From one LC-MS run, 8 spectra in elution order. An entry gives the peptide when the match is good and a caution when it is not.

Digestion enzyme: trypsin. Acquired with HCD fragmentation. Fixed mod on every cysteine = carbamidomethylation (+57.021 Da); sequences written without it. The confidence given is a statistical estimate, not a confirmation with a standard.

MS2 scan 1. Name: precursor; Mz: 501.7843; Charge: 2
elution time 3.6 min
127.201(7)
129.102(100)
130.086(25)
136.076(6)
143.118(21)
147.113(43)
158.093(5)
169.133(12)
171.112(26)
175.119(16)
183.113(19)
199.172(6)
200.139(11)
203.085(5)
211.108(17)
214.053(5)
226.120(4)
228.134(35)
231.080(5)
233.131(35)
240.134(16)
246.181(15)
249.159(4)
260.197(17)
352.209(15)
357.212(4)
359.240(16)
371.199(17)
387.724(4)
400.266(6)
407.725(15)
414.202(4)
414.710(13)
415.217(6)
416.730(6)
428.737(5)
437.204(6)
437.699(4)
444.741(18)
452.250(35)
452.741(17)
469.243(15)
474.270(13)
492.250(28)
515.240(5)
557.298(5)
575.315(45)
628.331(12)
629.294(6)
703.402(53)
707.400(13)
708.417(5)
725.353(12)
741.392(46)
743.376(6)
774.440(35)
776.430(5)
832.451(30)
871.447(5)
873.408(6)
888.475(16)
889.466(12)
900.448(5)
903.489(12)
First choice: VAEKTDLAR (98%)
PTMs: none
Calculated mass: 1001.5506 Da
Mass error: +3.5 ppm
Interpreted peaks: 175.119 y1 +R | 359.240 y3 +LA | 474.270 y4 +D | 575.315 y5 +T | 703.402 y6 +K | 352.209 y6++ | 832.451 y7 +E | 416.730 y7++ | 903.489 y8 +A | 452.250 y8++ | 171.112 b2 +VA | 158.093 y1-NH3 | 557.298 y5-H2O | 407.725 y7-H2O++ | 143.118 a2

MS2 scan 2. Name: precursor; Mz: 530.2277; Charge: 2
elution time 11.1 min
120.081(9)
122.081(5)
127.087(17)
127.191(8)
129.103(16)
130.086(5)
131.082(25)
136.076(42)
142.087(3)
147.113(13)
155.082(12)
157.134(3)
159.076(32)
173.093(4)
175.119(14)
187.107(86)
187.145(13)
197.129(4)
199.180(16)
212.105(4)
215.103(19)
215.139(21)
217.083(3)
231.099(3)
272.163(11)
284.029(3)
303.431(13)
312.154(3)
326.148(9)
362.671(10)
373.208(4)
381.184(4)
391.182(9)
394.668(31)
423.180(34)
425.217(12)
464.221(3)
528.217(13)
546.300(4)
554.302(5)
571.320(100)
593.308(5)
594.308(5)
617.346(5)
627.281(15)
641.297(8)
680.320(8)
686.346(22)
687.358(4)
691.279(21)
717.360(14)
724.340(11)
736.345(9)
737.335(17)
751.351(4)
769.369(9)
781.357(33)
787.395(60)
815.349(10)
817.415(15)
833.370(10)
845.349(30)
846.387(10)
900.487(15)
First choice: DVGPYM[+15.9949]M[+15.9949]SK (90%)
PTMs: oxidation on M6 and oxidation on M7
Calculated mass: 1058.4413 Da
Mass error: -0.4 ppm
Interpreted peaks: 147.113 y1 +K | 381.184 y3 +M[+15.9949]S | 528.217 y4 +M[+15.9949] | 691.279 y5 +Y | 394.668 y6++ +P | 845.349 y7 +G | 423.180 y7++ | 215.103 b2 +DV | 129.103 y1-H2O | 130.086 y1-NH3 | 464.221 y4-CH4SO | 627.281 y5-CH4SO | 362.671 y6-CH4SO++ | 781.357 y7-CH4SO | 391.182 y7-CH4SO++ | 187.107 a2 | 136.076 immonium Y
Probably mixed in: SAITDPNNVK, 2+, precursor 529.78. Ions: 159.076 b2 | 272.163 b3 | 373.208 b4 | 571.320 y5 | 686.346 y6 | 787.395 y7

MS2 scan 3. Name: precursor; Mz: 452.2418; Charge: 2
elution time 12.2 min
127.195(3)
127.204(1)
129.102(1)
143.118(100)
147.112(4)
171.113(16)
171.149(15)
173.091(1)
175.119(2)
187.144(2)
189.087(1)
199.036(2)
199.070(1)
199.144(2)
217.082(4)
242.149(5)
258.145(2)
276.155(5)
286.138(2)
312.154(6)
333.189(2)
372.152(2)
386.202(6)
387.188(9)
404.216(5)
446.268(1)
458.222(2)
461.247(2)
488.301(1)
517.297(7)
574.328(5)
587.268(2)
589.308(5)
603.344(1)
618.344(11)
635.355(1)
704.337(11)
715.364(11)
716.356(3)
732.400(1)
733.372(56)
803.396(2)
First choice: GIDTLQEK (95%)
PTMs: none
Calculated mass: 902.4709 Da
Mass error: -2.1 ppm
Interpreted peaks: 147.112 y1 +K | 276.155 y2 +E | 404.216 y3 +Q | 517.297 y4 +L | 618.344 y5 +T | 733.372 y6 +D | 171.113 b2 +GI | 286.138 b3 +D | 387.188 b4 +T | 129.102 y1-H2O | 386.202 y3-H2O | 715.364 y6-H2O | 143.118 a2 | 258.145 a3 | 189.087 int DT-CO | 199.070 int DT-H2O | 217.082 int DT | 242.149 int LQ | 458.222 int DTLQ

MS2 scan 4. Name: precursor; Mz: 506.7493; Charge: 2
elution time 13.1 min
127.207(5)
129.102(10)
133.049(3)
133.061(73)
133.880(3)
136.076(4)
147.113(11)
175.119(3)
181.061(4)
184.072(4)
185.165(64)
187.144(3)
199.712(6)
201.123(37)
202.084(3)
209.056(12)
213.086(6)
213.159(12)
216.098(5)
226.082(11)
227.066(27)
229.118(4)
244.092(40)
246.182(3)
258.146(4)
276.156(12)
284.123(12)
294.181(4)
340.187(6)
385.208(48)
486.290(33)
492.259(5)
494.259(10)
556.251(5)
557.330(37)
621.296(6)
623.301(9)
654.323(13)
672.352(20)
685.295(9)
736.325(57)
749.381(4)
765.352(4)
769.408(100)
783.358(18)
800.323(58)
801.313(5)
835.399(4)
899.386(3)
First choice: DQPDAPIEK (95%)
PTMs: none
Calculated mass: 1011.4873 Da
Mass error: -3.2 ppm
Interpreted peaks: 147.113 y1 +K | 276.156 y2 +E | 486.290 y4 +PI | 557.330 y5 +A | 672.352 y6 +D | 769.408 y7 +P | 385.208 y7++ | 244.092 b2 +DQ | 129.102 y1-H2O | 258.146 y2-H2O | 226.082 b2-H2O | 227.066 b2-NH3 | 216.098 a2 | 213.086 int PD | 284.123 int PDA | 340.187 int PIE | 494.259 int PDAPI | 623.301 int PDAPIE

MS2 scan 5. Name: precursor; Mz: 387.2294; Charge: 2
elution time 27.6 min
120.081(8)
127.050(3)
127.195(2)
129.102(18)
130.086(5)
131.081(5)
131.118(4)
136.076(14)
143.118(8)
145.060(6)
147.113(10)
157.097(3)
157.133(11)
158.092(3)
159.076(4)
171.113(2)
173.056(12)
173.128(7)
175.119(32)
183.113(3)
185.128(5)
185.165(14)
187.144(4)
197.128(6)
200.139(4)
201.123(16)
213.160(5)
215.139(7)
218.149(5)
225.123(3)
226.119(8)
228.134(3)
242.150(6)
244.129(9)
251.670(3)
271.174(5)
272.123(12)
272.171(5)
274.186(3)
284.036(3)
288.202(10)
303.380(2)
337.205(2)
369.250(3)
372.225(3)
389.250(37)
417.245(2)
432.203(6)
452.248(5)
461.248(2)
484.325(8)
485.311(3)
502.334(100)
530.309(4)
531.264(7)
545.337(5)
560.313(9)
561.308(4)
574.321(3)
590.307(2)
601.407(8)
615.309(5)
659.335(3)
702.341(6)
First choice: DGVLTIR (75%); alternatively another sequence or form (25%)
Interpreted peaks: 175.119 y1 +R | 288.202 y2 +I | 389.250 y3 +T | 502.334 y4 +L | 251.670 y4++ | 601.407 y5 +V | 173.056 b2 +DG | 272.123 b3 +V | 158.092 y1-NH3 | 271.174 y2-NH3 | 372.225 y3-NH3 | 484.325 y4-H2O | 485.311 y4-NH3 | 145.060 a2 | 244.129 a3 | 129.102 int GV-CO | 157.097 int GV | 185.165 int VL-CO | 187.144 int LT-CO | 197.128 int LT-H2O | 213.160 int VL | 215.139 int LT

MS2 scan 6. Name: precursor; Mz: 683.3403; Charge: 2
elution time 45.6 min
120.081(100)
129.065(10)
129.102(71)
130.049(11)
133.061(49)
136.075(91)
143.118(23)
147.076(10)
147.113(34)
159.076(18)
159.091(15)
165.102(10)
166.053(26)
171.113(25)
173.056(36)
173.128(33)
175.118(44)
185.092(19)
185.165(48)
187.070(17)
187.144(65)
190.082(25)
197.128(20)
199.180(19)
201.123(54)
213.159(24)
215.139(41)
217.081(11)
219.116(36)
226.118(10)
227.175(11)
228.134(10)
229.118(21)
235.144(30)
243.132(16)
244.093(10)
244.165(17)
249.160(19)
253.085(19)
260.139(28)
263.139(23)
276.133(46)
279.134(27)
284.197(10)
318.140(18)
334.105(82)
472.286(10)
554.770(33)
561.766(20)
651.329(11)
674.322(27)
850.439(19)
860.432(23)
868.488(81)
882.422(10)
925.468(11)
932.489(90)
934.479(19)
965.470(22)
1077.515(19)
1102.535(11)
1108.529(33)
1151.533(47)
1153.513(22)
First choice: TLGEDGYAGVEVR (60%); alternatively another sequence or form (40%)
Interpreted peaks: 175.118 y1 +R | 850.439 y8 | 965.470 y9 +D | 1151.533 y11 +GE | 215.139 b2 +TL | 197.128 b2-H2O | 187.144 a2 | 244.165 a3 | 674.322 prec-H2O++ | 228.134 int AGV | 136.075 immonium Y

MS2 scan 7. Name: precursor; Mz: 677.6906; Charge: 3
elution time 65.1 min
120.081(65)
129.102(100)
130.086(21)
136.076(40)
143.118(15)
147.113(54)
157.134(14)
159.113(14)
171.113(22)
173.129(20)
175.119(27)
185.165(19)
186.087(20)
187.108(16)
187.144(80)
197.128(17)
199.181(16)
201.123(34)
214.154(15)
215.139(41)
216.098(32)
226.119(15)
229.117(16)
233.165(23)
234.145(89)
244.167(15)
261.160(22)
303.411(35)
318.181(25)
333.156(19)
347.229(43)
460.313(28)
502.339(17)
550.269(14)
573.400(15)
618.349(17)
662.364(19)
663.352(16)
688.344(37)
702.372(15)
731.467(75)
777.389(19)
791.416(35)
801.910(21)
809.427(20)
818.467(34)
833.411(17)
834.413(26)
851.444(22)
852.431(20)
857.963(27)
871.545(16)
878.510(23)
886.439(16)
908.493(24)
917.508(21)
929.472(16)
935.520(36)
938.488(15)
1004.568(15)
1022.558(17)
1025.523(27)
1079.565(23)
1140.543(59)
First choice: NTTPTLLDVTQSEEKLNK (90%)
PTMs: none
Calculated mass: 2030.0532 Da
Mass error: -1.6 ppm
Interpreted peaks: 147.113 y1 +K | 261.160 y2 +N | 502.339 y4 +KL | 702.372 y12++ | 809.427 y14++ +TL | 857.963 y15++ +P | 908.493 y16++ +T | 216.098 b2 +NT | 129.102 y1-H2O | 130.086 y1-NH3 | 938.488 b9-NH3

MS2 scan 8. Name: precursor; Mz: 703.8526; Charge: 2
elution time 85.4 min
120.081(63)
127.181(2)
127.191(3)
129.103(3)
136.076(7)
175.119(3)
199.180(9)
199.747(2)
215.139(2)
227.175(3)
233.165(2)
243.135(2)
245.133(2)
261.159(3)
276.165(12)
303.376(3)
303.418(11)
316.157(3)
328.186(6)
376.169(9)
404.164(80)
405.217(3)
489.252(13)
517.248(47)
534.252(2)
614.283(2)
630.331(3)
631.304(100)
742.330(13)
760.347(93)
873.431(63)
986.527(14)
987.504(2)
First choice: CLFLIEPEETR (99%)
PTMs: only the fixed ones
Calculated mass: 1405.6912 Da
Mass error: -0.4 ppm
Interpreted peaks: 175.119 y1 +R | 276.165 y2 +T | 534.252 y4 +EE | 631.304 y5 +P | 316.157 y5++ | 760.347 y6 +E | 873.431 y7 +I | 986.527 y8 +L | 614.283 y5-NH3 | 742.330 y6-H2O | 199.180 int LI-CO | 215.139 int IE-CO | 227.175 int LI | 233.165 int LF-CO | 243.135 int IE | 261.159 int LF | 120.081 immonium F